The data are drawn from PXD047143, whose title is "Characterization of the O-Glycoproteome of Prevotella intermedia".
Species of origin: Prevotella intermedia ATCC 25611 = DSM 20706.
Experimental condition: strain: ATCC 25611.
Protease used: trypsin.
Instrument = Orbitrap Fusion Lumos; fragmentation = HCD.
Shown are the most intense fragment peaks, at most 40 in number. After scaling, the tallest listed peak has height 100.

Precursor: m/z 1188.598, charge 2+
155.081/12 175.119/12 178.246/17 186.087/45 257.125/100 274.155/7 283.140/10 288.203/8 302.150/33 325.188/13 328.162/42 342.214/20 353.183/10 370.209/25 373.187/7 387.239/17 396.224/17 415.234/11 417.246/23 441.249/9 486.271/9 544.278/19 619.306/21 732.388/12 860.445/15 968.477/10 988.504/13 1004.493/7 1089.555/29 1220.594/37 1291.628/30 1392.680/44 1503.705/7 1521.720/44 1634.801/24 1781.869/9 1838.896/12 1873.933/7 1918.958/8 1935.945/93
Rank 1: not identified